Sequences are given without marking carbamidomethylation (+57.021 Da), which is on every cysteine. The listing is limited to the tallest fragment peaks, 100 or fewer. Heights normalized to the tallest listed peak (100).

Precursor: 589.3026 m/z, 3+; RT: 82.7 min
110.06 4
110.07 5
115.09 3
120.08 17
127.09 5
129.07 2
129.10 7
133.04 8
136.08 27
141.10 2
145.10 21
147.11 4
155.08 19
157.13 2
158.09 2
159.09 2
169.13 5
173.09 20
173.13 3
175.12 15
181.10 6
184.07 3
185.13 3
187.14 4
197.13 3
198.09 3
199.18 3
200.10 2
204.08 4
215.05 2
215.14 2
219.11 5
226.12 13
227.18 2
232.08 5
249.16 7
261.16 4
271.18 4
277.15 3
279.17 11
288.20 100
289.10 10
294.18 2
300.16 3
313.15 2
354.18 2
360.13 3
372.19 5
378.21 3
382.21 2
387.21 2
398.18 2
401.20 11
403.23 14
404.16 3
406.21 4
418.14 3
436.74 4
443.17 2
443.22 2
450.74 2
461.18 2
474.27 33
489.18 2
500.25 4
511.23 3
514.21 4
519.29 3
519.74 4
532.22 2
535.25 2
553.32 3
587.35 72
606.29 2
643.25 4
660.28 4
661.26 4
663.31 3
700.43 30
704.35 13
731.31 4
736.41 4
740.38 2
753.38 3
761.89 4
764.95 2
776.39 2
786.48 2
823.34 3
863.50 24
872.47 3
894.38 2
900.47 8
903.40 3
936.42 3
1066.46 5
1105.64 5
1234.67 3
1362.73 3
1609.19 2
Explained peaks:
y_1: 175.12
y_2: 288.20
y_3: 403.23
y_4: 474.27
y_5: 587.35
y_5++: 294.18
y_6: 700.43
y_7: 863.50
y_8: 1105.64
y_8++: 553.32
y_9: 1234.67
y_11: 1362.73
y_12++: 761.89
b_2: 173.09
b_4: 404.16
b_5: 461.18
b_6: 532.22
b_7: 661.26
b_8: 903.40
b_9: 1066.46
y_1-NH3: 158.09
y_2-NH3: 271.18
y_12-NH3++: 753.38
b_2-H2O: 155.08
b_3-H2O: 226.12
b_5-H2O: 443.17
b_6-H2O: 514.21
b_7-H2O: 643.25
a_2: 145.10
int(GA): 129.07
int(LA-CO): 157.13
int(LA): 185.13
int(IL-CO): 199.18
int(AC-CO): 204.08
int(IL): 227.18
int(AC): 232.08
int(YI-CO): 249.16
int(YI): 277.15
int(ACG): 289.10
int(LAD): 300.16
int(EK[+114.0429]-H2O): 354.18
int(ACGA): 360.13
int(EK[+114.0429]): 372.19
int(K[+114.0429]Y-CO): 378.21
int(K[+114.0429]Y): 406.21
int(CGAE): 418.14
int(AEK[+114.0429]): 443.22
int(GAEK[+114.0429]): 500.25
int(K[+114.0429]YI): 519.29
int(EK[+114.0429]Y): 535.25
int(AEK[+114.0429]Y): 606.29
imm C(cam): 133.04
imm Y: 136.08
Match: ATACGAEK[+114.0429]YILADLR
How sure: 99%
Molecular formula: C75H124N22O25S | Theoretical neutral mass: 1764.8829 Da | Share of listed intensity explained: 73% | Bond coverage: 13 of 14 | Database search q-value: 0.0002 | Taxon: Phaffia rhodozyma | Neutral mass: 1764.886 Da

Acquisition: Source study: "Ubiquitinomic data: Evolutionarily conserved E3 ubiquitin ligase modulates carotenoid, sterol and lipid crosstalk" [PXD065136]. The specimen is from Phaffia rhodozyma. Sample conditions: strain: CBS 6938; genotype: wild type; material: cells; time: 12 h culture; extract: K-ε-GG ubiquitin remnant peptide enrichment. Digestion enzyme: trypsin. Fragmentation was carried out by HCD, with Q Exactive HF-X as the instrument.